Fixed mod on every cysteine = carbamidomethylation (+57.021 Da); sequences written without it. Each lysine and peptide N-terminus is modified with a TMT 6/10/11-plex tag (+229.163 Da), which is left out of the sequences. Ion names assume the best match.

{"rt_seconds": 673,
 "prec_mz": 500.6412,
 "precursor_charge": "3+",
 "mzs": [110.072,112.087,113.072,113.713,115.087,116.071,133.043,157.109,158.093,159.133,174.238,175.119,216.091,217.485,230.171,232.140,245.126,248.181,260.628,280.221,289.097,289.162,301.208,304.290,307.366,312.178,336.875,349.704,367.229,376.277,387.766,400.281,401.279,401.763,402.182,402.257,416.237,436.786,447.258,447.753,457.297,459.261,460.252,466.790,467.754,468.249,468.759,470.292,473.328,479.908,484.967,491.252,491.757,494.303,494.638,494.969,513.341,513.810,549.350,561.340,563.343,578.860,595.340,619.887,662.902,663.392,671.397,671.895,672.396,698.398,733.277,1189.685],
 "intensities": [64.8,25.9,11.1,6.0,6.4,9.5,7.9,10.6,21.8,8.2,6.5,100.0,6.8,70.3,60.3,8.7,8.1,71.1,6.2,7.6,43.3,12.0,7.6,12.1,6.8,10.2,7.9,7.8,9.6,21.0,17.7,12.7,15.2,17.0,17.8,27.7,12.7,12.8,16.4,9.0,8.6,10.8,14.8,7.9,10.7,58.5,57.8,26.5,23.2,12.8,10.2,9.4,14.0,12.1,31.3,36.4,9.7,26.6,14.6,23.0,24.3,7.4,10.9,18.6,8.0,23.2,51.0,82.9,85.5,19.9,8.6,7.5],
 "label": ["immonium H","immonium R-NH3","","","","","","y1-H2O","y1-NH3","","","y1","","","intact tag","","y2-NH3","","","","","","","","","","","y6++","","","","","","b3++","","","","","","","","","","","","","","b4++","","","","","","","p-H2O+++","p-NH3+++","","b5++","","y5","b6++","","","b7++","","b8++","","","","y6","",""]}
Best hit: KSQHSVLSR
Assignment confidence: 99%
Other candidates: none in contention
Calculated mass: 1498.8986 Da; Bonds covered: 6 of 8; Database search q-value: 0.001

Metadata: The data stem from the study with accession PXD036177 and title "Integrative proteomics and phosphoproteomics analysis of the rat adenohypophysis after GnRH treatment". The sample originates from Rattus norvegicus. Experimental condition: material: adenohypophysis; multiplexed conditions: negative control and GnRH (gonadorelin) treated. Cleavage enzyme: trypsin. Acquisition details: instrument Q Exactive HF, fragmentation HCD.